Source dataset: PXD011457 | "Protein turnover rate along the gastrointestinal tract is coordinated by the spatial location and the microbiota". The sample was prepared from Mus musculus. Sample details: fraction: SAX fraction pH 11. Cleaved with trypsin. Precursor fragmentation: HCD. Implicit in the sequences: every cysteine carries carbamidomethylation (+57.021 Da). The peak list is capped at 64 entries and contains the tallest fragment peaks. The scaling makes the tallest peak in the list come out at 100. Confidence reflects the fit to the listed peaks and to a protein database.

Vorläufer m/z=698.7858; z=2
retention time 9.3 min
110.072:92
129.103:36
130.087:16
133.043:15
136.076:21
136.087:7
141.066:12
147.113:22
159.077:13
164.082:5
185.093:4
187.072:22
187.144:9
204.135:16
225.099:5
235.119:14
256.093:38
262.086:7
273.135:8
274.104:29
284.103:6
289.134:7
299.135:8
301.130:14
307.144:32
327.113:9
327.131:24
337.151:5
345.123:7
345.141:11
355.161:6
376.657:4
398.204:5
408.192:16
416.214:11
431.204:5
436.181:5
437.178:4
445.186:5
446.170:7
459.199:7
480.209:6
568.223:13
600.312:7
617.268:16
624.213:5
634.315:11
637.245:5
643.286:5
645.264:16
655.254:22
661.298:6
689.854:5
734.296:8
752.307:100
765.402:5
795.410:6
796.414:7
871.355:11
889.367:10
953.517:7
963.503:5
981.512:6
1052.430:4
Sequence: ADSAYHPSCTCK
ID confidence: near certain, 99%
Calculated monoisotopic mass: 1395.5547 Da | Precursor mass error: +1.7 ppm | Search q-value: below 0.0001 | Protein match: Choline dehydrogenase, mitochondrial (Chdh, Q8BJ64) | Organism: Mus musculus | Residues the ladder does not order: A1-D2
Annotation:
- 147.11: y1+
- 307.14: y2+
- 408.19: y3+
- 568.22: y4+
- 655.25: y5+
- 752.31: y6+
- 376.66: y6++
- 889.37: y7+
- 445.19: y7++
- 1052.43: y8+
- 187.07: b2+
- 274.10: b3+
- 345.14: b4+
- 645.26: b6+
- 129.10: y1-H2O+
- 130.09: y1-NH3+
- 289.13: y2-H2O+
- 637.25: y5-H2O+
- 734.30: y6-H2O+
- 871.36: y7-H2O+
- 436.18: y7-H2O++
- 256.09: b3-H2O+
- 327.13: b4-H2O+
- 159.08: a2+
- 617.27: a6+
- 185.09: internal-PS
- 235.12: internal-HP
- 262.09: internal-CT
- 273.14: internal-YH-CO
- 301.13: internal-YH
- 327.11: internal-PSC-H2O
- 345.12: internal-PSC
- 446.17: internal-PSCT
- 459.20: internal-SAYH
- 110.07: imm(H)
- 133.04: imm(C(cam))
- 136.08: imm(Y)